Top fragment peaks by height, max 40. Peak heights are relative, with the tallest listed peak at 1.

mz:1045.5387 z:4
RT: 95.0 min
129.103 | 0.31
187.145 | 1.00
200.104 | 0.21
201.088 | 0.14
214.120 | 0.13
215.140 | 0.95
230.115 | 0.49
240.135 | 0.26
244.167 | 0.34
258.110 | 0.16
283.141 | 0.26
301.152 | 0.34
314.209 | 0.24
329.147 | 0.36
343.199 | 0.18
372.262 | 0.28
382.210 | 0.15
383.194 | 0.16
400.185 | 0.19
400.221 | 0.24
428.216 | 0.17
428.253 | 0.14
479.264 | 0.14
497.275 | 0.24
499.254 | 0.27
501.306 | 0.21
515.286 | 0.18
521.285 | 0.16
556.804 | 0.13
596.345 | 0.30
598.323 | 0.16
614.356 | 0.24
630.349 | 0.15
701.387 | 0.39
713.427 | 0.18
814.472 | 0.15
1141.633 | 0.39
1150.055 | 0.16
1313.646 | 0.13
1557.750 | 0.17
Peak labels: 244.167 -> y2, 372.262 -> y3, 501.306 -> y4, 630.349 -> y5, 701.387 -> y6, 814.472 -> y7, 1141.633 -> y11, 1557.750 -> y15, 1150.055 -> y22^2, 1313.646 -> y25^2, 215.140 -> b2, 314.209 -> b3, 428.253 -> b4, 515.286 -> b5, 614.356 -> b6, 713.427 -> b7, 129.103 -> y1-H2O, 497.275 -> b5-H2O, 596.345 -> b6-H2O, 187.145 -> a2, 200.104 -> AQ internal, 201.088 -> EA internal, 214.120 -> VN internal, 230.115 -> TQ internal, 258.110 -> QE internal, 283.141 -> VNS-H2O internal, 301.152 -> VNS internal, 329.147 -> AQE internal, 343.199 -> TQI internal, 400.185 -> AQEA internal, 400.221 -> VNSV internal, 428.216 -> VAQE internal
Top hit: TLVNSVVAQEAVTQIVEVGTM[Oxidation]VTHVGDEN[Deamidated]GQAAIAEEKPK, probability 85%
Modifications: oxidation on M21 and deamidation on N29
Elemental formula: C178H296N48O65S
Precursor mass error: +4.9 ppm
Explained intensity: 86%
Backbone bonds with an ion: 16 of 39
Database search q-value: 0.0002
Precursor neutral mass: 4178.126 Da
Order not fixed by the main ion series: T1-L2, A8-I15, V16-V18, G19-V25, G26-N29, G30-A33, P39-K40

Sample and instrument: Digest: trypsin. Note that the data were acquired on Orbitrap Fusion Lumos with HCD fragmentation.